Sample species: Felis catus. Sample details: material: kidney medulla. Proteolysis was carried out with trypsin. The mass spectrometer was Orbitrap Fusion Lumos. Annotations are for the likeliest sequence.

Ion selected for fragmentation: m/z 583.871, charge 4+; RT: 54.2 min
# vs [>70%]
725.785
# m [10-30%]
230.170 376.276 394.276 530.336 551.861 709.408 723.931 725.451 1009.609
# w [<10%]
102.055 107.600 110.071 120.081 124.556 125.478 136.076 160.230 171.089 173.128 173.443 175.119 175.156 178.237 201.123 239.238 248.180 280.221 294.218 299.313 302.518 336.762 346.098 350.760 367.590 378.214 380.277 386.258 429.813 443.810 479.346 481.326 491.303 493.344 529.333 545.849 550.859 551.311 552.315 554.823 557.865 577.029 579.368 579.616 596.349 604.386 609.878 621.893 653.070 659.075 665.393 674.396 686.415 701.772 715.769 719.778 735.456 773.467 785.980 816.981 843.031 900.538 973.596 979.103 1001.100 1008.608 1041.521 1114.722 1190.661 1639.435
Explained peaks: 376.276 [y1], 491.303 [y2], 604.386 [y3], 481.326 [y4^2+], 545.849 [y5^2+], 609.878 [y6^2+], 674.396 [y7^2+], 723.931 [y8^2+], 773.467 [y9^2+], 816.981 [y10^2+], 294.218 [b1^2+], 350.760 [b2^2+], 394.276 [b3^2+], 443.810 [b4^2+], 493.344 [b5^2+], 1114.722 [b6], 557.865 [b6^2+], 621.893 [b7^2+], 686.415 [b8^2+], 577.029 [b9^3+], 979.103 [b11^2+], 653.070 [b11^3+], 665.393 [y7-H2O^2+], 579.368 [parent-H2O^4+], 579.616 [parent-NH3^4+], 102.055 [Imm-E], 230.170 [cleaved tag]
Likeliest peptide: [TMT6plex]-K[TMT6plex]LSVVEQEK[TMT6plex]IDK[TMT6plex] - near certain
Modified residues: a TMT 6/10/11-plex tag on the N-terminus, a TMT 6/10/11-plex tag on K1, a TMT 6/10/11-plex tag on K9 and a TMT 6/10/11-plex tag on K12
Theoretical neutral mass: 2331.4549 Da
Matched intensity: 34%
Cleavages seen: 11 of 11
Protein: phosphopyruvate hydratase (ENO1, A0ABI8AHC4)
Protein positions: 81-92
Organism: Felis catus
Neutral mass: 2331.455 Da